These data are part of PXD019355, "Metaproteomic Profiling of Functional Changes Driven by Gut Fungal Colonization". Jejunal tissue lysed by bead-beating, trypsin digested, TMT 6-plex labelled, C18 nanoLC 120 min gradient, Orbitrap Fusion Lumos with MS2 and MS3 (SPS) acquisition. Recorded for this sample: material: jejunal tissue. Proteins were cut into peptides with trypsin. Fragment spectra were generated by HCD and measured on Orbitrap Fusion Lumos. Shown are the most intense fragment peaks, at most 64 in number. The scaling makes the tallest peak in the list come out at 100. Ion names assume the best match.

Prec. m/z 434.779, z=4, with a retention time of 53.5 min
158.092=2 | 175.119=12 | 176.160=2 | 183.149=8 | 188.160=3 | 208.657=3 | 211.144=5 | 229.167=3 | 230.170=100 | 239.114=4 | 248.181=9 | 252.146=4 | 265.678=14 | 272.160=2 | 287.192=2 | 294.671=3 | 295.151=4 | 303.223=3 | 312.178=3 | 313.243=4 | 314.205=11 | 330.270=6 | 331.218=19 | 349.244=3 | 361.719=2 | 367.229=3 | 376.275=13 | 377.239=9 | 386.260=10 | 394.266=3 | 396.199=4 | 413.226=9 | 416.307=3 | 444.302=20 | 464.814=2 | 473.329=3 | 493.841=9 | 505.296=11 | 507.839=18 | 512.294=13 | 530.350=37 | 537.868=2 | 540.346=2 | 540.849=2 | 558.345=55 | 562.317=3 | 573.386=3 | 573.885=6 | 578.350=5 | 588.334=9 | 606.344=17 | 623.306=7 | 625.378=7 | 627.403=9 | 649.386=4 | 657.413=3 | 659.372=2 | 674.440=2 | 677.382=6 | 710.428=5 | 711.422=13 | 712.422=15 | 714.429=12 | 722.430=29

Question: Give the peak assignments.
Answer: 175.119 y1; 312.178 y2; 413.226 y3; 512.294 y4; 625.378 y5; 722.430 y6; 361.719 y6++; 540.346 y7++; 331.218 b1; 444.302 b2; 558.345 b3; 657.413 b4; 507.839 b5++; 158.092 y1-NH3; 295.151 y2-NH3; 396.199 y3-NH3; 303.223 a1; 416.307 a2; 530.350 a3; 314.205 internal-LVT; 230.170 intact tag; 540.849 y7++ isotope

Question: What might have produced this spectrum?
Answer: (+229.16)-TLNVK(+229.16)PLVTHR
Conf.: confident, 99%

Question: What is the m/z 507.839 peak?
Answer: The ion observed at m/z 507.839 is b5++. It represents the first 5 residues (TLNVK), charge 2+.

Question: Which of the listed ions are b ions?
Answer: b1, b2, b3, b4 and b5.

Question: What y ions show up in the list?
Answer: y1, y2, y3, y4, y5, y6 and y7.

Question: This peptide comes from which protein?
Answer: Sorbitol dehydrogenase (Sord, Q64442), residues 315 to 325.